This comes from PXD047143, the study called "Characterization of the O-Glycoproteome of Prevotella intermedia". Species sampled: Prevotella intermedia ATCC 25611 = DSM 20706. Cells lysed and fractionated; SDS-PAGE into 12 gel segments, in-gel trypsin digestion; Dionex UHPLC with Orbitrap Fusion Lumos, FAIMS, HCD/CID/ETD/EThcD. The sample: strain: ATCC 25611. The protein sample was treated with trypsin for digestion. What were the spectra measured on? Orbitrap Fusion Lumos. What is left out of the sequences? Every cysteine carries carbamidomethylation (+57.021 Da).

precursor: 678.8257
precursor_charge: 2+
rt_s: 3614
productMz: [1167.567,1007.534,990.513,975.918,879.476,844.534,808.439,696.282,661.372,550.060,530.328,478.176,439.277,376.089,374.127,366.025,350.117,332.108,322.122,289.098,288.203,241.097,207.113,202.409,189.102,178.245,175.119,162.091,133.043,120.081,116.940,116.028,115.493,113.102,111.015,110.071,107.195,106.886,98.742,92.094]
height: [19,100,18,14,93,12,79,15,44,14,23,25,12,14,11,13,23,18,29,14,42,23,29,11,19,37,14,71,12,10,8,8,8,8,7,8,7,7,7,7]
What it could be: {"[Acetyl]-FCQAFMLELR": "90%"}
PTMs: acetylation on the N-terminus
Molecular formula: C61H93N15O16S2
Intensity explained: 70%
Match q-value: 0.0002
Residues the ladder does not order: L7-E8
Labelled peaks:
120.08 imm(F)
133.04 imm(C(cam))
162.09 a1
175.12 y1
288.20 y2
289.10 internal-CQ
322.12 a2
332.11 b2-H2O
350.12 b2
478.18 b3
530.33 y4
661.37 y5
696.28 b5
808.44 y6
879.48 y7
990.51 y8-NH3
1007.53 y8
1167.57 y9